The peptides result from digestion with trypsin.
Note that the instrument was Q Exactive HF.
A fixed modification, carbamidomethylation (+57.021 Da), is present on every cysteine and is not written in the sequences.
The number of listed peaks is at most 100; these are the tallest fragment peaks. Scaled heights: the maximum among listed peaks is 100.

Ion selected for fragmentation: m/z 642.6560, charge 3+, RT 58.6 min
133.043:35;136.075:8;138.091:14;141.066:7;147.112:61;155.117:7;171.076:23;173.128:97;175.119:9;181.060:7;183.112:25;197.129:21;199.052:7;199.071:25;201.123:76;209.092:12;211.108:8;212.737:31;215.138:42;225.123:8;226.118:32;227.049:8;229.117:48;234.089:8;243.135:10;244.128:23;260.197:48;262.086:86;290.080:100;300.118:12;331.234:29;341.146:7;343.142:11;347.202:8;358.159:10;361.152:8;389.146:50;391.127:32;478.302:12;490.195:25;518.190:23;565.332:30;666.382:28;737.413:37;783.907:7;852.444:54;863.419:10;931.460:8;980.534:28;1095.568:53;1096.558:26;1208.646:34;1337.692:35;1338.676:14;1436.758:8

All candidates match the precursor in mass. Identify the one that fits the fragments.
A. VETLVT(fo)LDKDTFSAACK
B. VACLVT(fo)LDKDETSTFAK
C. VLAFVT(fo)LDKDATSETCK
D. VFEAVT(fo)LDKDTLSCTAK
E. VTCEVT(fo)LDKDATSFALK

Choice E, VTCEVT(fo)LDKDATSFALK. Matches (b and y ions) = 2 for A, 2 for B, 1 for C, 1 for D and 17 for E.

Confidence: 0.90
Ions assigned: 133.043 -> Imm-C(cam), 147.112 -> y1, 173.128 -> a2, 183.112 -> b2-H2O, 201.123 -> b2, 211.108 -> internal EV-H2O, 215.138 -> internal T(fo)L-CO, 225.123 -> internal T(fo)L-H2O, 229.117 -> internal EV, 234.089 -> internal TC-CO, 243.135 -> internal T(fo)L, 244.128 -> internal DK, 260.197 -> y2, 262.086 -> internal TC, 290.080 -> internal CE, 331.234 -> y3, 343.142 -> b3-H2O, 358.159 -> internal EVT(fo), 361.152 -> b3, 389.146 -> internal CEV, 391.127 -> internal TCE, 478.302 -> y4, 490.195 -> b4, 518.190 -> internal CEVT(fo), 565.332 -> y5, 666.382 -> y6, 737.413 -> y7, 852.444 -> y8, 863.419 -> y15²⁺, 980.534 -> y9, 1095.568 -> y10, 1208.646 -> y11, 1337.692 -> y12, 1436.758 -> y13